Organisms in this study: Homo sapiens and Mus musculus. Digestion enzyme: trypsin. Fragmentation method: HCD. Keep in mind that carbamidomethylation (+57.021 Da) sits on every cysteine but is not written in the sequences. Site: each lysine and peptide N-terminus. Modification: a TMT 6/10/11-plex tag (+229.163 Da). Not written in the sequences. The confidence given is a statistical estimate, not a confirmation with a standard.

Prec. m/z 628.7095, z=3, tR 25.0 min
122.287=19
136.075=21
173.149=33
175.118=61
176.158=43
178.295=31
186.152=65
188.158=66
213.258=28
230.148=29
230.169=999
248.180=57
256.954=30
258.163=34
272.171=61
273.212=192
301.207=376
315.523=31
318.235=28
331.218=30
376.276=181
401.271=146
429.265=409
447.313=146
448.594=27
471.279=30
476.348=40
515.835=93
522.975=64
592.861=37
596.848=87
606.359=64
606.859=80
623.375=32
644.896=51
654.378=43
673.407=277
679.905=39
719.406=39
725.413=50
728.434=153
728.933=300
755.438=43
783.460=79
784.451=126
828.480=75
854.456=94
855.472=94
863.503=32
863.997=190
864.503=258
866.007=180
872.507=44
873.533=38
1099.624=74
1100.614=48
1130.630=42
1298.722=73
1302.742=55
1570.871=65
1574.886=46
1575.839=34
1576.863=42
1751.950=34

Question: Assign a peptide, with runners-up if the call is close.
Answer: AQPAGAEKPEAK
Conf.: very high, 99%

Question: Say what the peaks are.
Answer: 230.169 = whole tag, 429.265 = b2, 301.207 = b1, 673.407 = y4, 273.212 = a1, 376.276 = y1, 728.434 = y10++, 401.271 = a2, 447.313 = y2, 854.456 = b7, 515.835 = y5++, 606.859 = b8++ isotope, 783.460 = y11-H2O++, 606.359 = b8++, 725.413 = b6, 654.378 = b5, 679.905 = y9++, 719.406 = b10++

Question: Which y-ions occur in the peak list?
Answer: y1, y2, y4, y5, y9 and y10.

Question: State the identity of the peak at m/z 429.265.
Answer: It is b2 at m/z 429.265: the first 2 residues (AQ), charge 1+.

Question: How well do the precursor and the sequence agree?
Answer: The computed m/z is 628.7101; the error is therefore -1.0 ppm.